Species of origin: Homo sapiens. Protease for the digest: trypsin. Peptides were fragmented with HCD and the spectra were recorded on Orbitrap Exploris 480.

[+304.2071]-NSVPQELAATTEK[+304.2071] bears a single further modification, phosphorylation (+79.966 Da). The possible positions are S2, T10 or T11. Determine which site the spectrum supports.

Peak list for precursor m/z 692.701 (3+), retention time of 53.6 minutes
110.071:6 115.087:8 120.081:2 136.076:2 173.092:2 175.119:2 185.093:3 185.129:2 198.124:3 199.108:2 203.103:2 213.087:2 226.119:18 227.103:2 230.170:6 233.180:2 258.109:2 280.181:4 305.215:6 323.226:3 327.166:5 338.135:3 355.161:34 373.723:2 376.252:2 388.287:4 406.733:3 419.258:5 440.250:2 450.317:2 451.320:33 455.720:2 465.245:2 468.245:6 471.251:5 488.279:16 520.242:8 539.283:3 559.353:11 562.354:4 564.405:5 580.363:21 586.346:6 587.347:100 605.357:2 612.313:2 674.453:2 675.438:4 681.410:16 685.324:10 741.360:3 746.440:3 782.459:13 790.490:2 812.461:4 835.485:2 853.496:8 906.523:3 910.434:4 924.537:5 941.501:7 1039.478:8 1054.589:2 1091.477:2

The fragment evidence, b3 at 685.324, y4 at 782.459 and y5 at 853.496, agrees with S2 but not with T10. The signal assigned to y3 at 681.410, b3 at 685.324 and y4 at 782.459 is compatible with S2 and not with T11. The modification lies on S2, hence [+304.2071]-NS[+79.9663]VPQELAATTEK[+304.2071].

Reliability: very high, 99%
Peak identities:
m/z 451.32: y1
m/z 580.36: y2
m/z 681.41: y3
m/z 782.46: y4
m/z 853.50: y5
m/z 924.54: y6
m/z 419.26: b1
m/z 685.32: b3
m/z 910.43: b5
m/z 1039.48: b6
m/z 562.35: y2-H2O
m/z 835.49: y5-H2O
m/z 906.52: y6-H2O
m/z 488.28: b2-H3PO4
m/z 587.35: b3-H3PO4
m/z 812.46: b5-H3PO4
m/z 941.50: b6-H3PO4
m/z 1054.59: b7-H3PO4
m/z 173.09: int(AT)
m/z 185.09: int(TT-H2O)
m/z 185.13: int(LA)
m/z 198.12: int(PQ-CO)
m/z 203.10: int(TT)
m/z 226.12: int(PQ)
m/z 258.11: int(QE)
m/z 355.16: int(PQE)
m/z 468.25: int(PQEL)
m/z 539.28: int(PQELA)
m/z 305.22: tag ion